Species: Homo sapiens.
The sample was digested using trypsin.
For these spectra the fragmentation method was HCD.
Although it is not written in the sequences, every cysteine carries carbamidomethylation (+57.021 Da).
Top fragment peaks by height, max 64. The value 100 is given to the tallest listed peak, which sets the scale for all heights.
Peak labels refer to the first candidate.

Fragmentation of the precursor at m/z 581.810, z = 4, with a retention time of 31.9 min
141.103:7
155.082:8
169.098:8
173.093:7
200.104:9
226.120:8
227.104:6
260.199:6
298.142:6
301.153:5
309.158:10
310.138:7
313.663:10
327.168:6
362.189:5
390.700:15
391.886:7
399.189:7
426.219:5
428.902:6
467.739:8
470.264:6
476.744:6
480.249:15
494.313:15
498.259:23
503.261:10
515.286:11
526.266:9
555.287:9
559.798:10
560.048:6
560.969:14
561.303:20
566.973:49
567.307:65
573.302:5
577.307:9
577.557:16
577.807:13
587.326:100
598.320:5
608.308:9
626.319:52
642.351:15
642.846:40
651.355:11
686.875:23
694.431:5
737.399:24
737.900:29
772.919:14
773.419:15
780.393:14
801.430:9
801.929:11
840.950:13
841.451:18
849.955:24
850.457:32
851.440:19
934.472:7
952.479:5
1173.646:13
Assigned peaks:
260.199,y_2
494.313,y_4
694.431,y_6
1173.646,y_11
587.326,y_11++
391.886,y_11+++
651.355,y_12++
686.875,y_13++
737.399,y_14++
772.919,y_15++
801.430,y_16++
849.955,y_17++
566.973,y_17+++
169.098,b_2
298.142,b_3
399.189,b_4
498.259,b_5
626.319,b_6
780.393,b_8
952.479,b_10
642.351,y_12-H2O++
642.846,y_12-NH3++
840.950,y_17-H2O++
480.249,b_5-H2O
608.308,b_6-H2O
934.472,b_10-H2O
141.103,a_2
470.264,a_5
598.320,a_6
577.307,prec-H2O++++
577.557,prec-NH3++++
155.082,int. PG
173.093,int. AT
200.104,int. AQ
226.120,int. QP
227.104,int. PE
301.153,int. TAQ
327.168,int. PGAT
526.266,int. PGATAQ
567.307,y_17+++ iso1
577.807,prec-NH3++++ iso1
737.900,y_14++ iso1
773.419,y_15++ iso1
801.929,y_16++ iso1
841.451,y_17-H2O++ iso1
850.457,y_17++ iso1
Interpretation: APETVQPGATAQPASSHSLPHIK
How sure: 0.80
Alternatives: PAETVQPGATAQPASSHSLPHIK (confidence 0.15)